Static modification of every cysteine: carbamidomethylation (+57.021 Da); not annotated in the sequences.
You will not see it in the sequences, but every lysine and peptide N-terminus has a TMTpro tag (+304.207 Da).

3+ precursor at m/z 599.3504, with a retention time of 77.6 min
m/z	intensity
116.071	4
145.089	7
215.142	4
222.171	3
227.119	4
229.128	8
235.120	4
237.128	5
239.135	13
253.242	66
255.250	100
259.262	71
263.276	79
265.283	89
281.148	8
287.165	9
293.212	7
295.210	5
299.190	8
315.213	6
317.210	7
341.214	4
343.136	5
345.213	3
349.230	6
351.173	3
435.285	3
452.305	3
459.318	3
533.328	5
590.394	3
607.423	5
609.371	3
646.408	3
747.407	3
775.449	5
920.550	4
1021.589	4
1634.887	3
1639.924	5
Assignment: VELETPTDKR, probability 80%
Observed mass: 1795.029 Da
Labelled peaks: {"607.423": "y2", "920.550": "y5", "1021.589": "y6", "533.328": "b2", "646.408": "b3", "775.449": "b4", "590.394": "y2-17"}

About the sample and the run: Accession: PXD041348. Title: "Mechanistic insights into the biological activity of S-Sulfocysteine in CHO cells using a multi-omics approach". The sample was taken from Cricetulus griseus. Sample conditions: run type: fraction series; strain: CHO-K1 GS; material: cells; extract: tryptic peptides, high pH reversed-phase fraction; fraction: fraction 2. The proteins were cleaved with trypsin. Data acquired on timsTOF Pro.